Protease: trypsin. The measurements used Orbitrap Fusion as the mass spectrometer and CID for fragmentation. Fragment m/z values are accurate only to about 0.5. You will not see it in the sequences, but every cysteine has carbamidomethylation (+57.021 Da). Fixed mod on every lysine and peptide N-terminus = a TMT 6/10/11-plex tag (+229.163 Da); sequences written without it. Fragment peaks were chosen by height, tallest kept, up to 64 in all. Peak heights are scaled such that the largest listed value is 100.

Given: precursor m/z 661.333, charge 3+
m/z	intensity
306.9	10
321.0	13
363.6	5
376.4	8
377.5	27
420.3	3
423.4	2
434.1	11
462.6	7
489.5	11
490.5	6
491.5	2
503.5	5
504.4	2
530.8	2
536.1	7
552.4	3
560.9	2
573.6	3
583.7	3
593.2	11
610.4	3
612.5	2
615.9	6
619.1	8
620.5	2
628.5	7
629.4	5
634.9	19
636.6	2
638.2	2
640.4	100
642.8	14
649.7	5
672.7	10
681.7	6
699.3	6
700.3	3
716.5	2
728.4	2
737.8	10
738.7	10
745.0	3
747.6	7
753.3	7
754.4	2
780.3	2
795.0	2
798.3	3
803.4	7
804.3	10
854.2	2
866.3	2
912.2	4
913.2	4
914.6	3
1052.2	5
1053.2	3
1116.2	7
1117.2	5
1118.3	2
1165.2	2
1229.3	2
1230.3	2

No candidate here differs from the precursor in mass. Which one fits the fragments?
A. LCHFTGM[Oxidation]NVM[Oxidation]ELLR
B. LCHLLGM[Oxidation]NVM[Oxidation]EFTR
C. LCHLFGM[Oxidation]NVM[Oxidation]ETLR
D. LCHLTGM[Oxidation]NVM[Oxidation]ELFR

Result: B, LCHLLGM[Oxidation]NVM[Oxidation]EFTR. The number of matched b and y ions is 4 for A, 20 for B, 7 for C and 10 for D.

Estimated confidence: secure
What each peak is: y3 (423.4), y4 (552.4), y5 (699.3), y6 (798.3), y7 (912.2), b3 (640.4), b3++ (321.0), b4 (753.3), b4++ (377.5), b5 (866.3), b5++ (434.1), b8++ (593.2), b9++ (642.8), y5 13C (700.3), b4 13C (754.4)